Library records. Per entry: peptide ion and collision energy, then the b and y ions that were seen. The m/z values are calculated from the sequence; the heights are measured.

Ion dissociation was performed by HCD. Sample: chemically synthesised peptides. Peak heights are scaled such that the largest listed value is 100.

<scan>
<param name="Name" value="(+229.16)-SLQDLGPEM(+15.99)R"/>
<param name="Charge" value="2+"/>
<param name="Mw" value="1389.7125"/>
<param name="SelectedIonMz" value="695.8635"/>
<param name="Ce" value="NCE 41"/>
<mz_values>175.119 317.202 322.154 430.286 558.345 673.372 718.355 786.456 843.477 940.530 1069.573</mz_values>
<intensity_values>32 33 4 21 19 100 2 17 29 2 5</intensity_values>
<annotation>"y1" "b1" "y2" "b2" "b3" "b4" "y6" "b5" "b6" "b7" "b8"</annotation>
</scan>

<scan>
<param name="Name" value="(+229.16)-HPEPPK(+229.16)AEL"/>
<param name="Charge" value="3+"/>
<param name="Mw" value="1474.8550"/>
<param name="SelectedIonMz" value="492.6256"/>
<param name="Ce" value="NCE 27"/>
<mz_values>297.166 345.692 367.229 393.750 442.276 555.324 572.848 593.324 608.366 672.887 689.440 786.492 883.545</mz_values>
<intensity_values>26 9 28 1 100 5 3 42 3 2 1 7 12</intensity_values>
<annotation>"b3(2+)" "b4(2+)" "b1" "y5(2+)" "y6(2+)" "y8(2+)" "b6(2+)" "b3" "b7(2+)" "b8(2+)" "y4" "y5" "y6"</annotation>
</scan>

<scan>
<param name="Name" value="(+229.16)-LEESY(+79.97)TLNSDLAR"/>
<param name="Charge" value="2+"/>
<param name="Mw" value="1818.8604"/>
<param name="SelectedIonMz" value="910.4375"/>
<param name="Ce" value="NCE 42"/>
<mz_values>175.119 246.156 343.254 359.240 472.297 474.267 561.299 601.339 675.342 688.371 788.426 889.474 931.401 1032.449 1145.533 1219.535 1259.576 1461.635 1645.756</mz_values>
<intensity_values>82 15 41 100 39 9 9 26 7 20 5 4 8 9 3 3 2 2 2</intensity_values>
<annotation>"y1" "y2" "b1" "y3" "b2" "y4" "y5" "b3" "y6" "b4" "y7" "y8" "b5" "b6" "b7" "y10" "b8" "b10" "b12"</annotation>
</scan>

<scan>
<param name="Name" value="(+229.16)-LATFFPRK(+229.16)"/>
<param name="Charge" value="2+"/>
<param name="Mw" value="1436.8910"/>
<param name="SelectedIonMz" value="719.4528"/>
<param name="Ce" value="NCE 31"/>
<mz_values>343.254 376.276 414.291 515.339 531.819 548.329 629.430 662.407 776.498 809.476 906.529 923.566 1024.614 1062.630 1095.651</mz_values>
<intensity_values>83 73 41 28 20 9 26 26 22 26 8 28 53 30 100</intensity_values>
<annotation>"b1" "y1" "b2" "b3" "b7(2+)" "y7(2+)" "y3" "b4" "y4" "b5" "b6" "y5" "y6" "b7" "y7"</annotation>
</scan>

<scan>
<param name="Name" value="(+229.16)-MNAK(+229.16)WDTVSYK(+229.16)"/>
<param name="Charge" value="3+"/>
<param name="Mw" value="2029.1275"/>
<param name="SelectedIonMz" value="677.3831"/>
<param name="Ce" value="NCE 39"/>
<mz_values>159.089 361.211 376.276 452.278 475.254 539.339 545.318 546.291 602.831 626.371 653.355 702.889 725.440 742.929 746.405 778.448 826.487 827.937 835.469 903.549 941.514 1127.593 1204.655</mz_values>
<intensity_values>2 20 39 19 17 17 7 11 100 49 22 11 15 7 13 4 31 3 10 2 11 8 5</intensity_values>
<annotation>"imm. W" "b1" "y1" "b4(2+)" "b2" "y2" "b5(2+)" "b3" "b6(2+)" "y3" "b7(2+)" "b8(2+)" "y4" "y8(2+)" "b9(2+)" "y9(2+)" "y5" "b10(2+)" "y10(2+)" "b4" "y6" "y7" "b6"</annotation>
</scan>

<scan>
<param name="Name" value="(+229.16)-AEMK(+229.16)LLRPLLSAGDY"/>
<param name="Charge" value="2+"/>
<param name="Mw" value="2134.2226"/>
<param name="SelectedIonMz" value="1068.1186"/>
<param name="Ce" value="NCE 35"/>
<mz_values>182.081 297.108 301.207 430.250 561.290 650.912 755.981 787.977 812.523 835.420 853.497 856.039 891.557 918.019 918.548 920.068 977.582 991.521 1031.632 1104.605 1144.716 1217.689</mz_values>
<intensity_values>5 3 15 19 6 21 10 3 11 8 12 11 7 5 14 7 100 8 9 5 5 6</intensity_values>
<annotation>"y1" "y2" "b1" "b2" "b3" "b7(2+)" "b9(2+)" "y12(2+)" "b10(2+)" "y8" "y13(2+)" "b11(2+)" "b12(2+)" "y14(2+)" "b4" "b13(2+)" "b14(2+)" "y9" "b5" "y10" "b6" "y11"</annotation>
</scan>

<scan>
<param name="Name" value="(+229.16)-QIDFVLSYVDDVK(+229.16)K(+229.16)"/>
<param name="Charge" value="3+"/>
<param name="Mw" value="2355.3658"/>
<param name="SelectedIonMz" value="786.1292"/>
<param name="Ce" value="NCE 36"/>
<mz_values>120.081 358.229 367.270 376.276 416.805 471.313 474.318 531.832 581.366 586.340 662.897 706.414 733.408 733.534 762.956 812.490 832.477 832.602 886.024 943.537 945.561 947.629 991.056 1000.079 1032.593 1062.656 1161.724 1195.656 1294.724 1324.788 1409.751 1411.820</mz_values>
<intensity_values>8 53 7 42 100 22 81 15 12 79 12 25 46 15 22 14 50 8 30 20 30 16 11 28 21 33 19 6 6 12 16 24</intensity_values>
<annotation>"imm. F" "b1" "y2(2+)" "y1" "y3(2+)" "b2" "y4(2+)" "y5(2+)" "y6(2+)" "b3" "y7(2+)" "y8(2+)" "b4" "y2" "y9(2+)" "y10(2+)" "b5" "y3" "y11(2+)" "y12(2+)" "b6" "y4" "b13(2+)" "y13(2+)" "b7" "y5" "y6" "b8" "b9" "y7" "b10" "y8"</annotation>
</scan>

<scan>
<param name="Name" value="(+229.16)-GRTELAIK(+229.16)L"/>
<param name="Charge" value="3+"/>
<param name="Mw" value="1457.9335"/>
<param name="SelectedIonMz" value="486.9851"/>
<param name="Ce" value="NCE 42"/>
<mz_values>132.102 222.150 272.674 287.192 337.195 393.737 429.256 443.293 485.798 489.360 544.340 602.444 673.383 673.481 786.467 786.565 857.504 915.608 970.588 1016.655</mz_values>
<intensity_values>6 19 6 6 66 20 42 10 16 100 2 34 8 33 6 6 23 2 12 3</intensity_values>
<annotation>"y1" "b2(2+)" "b3(2+)" "b1" "b4(2+)" "b5(2+)" "b6(2+)" "b2" "b7(2+)" "y2" "b3" "y3" "b4" "y4" "b5" "y5" "b6" "y6" "b7" "y7"</annotation>
</scan>

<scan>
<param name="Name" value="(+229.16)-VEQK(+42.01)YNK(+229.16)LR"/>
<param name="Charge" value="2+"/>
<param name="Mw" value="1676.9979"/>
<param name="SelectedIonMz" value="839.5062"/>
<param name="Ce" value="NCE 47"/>
<mz_values>175.119 288.203 329.239 458.281 586.340 645.461 756.445 919.509 922.567 1033.552 1220.731 1349.774 1503.894</mz_values>
<intensity_values>100 19 91 93 49 8 42 17 9 20 12 14 9</intensity_values>
<annotation>"y1" "y2" "b1" "b2" "b3" "y3" "b4" "b5" "y5" "b6" "y7" "y8" "b8"</annotation>
</scan>

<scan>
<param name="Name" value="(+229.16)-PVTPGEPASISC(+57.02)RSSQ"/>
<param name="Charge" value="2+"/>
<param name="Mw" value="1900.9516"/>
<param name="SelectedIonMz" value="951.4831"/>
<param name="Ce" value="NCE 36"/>
<mz_values>147.076 327.223 426.291 477.242 527.339 637.272 681.413 724.304 791.416 810.456 837.388 878.448 924.420 978.546 1065.578 1092.510 1178.662 1221.553 1278.574 1375.627 1476.675 1575.743</mz_values>
<intensity_values>12 7 98 6 100 7 10 9 13 49 7 6 11 10 11 73 6 4 9 98 20 4</intensity_values>
<annotation>"y1" "b1" "b2" "y4" "b3" "y5" "b5" "y6" "b13(2+)" "b6" "y7" "b15(2+)" "y8" "b8" "b9" "y10" "b10" "y11" "y12" "y13" "y14" "y15"</annotation>
</scan>

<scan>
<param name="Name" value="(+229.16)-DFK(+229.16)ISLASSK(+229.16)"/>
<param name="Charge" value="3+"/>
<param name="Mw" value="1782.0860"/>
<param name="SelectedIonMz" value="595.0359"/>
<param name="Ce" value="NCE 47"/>
<mz_values>345.197 376.276 425.265 463.308 481.807 492.266 525.323 550.340 581.865 617.384 621.377 646.421 660.900 719.955 734.461 821.493 849.523 934.577 962.608 1049.640 1162.724</mz_values>
<intensity_values>100 37 49 37 22 34 50 47 17 14 45 4 4 8 16 33 11 13 4 6 3</intensity_values>
<annotation>"b1" "y1" "b3(2+)" "y2" "b4(2+)" "b2" "b5(2+)" "y3" "b6(2+)" "b7(2+)" "y4" "y8(2+)" "b8(2+)" "y9(2+)" "y5" "y6" "b3" "y7" "b4" "b5" "b6"</annotation>
</scan>

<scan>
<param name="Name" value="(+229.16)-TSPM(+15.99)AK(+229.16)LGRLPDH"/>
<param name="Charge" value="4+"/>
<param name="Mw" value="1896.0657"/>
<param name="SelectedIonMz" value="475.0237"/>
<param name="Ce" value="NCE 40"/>
<mz_values>156.077 271.104 331.218 368.156 388.907 404.227 412.586 418.250 472.951 481.241 545.820 581.339 582.856 618.375 630.873 662.338 694.363 708.924 807.447</mz_values>
<intensity_values>100 8 16 15 2 2 3 81 6 4 3 5 9 10 7 3 8 4 6</intensity_values>
<annotation>"y1" "y2" "b1" "y3" "y8(3+)" "y7(2+)" "y9(3+)" "b2" "b9(3+)" "y4" "b6(2+)" "b12(3+)" "y8(2+)" "y9(2+)" "b8(2+)" "b4" "y6" "b9(2+)" "y7"</annotation>
</scan>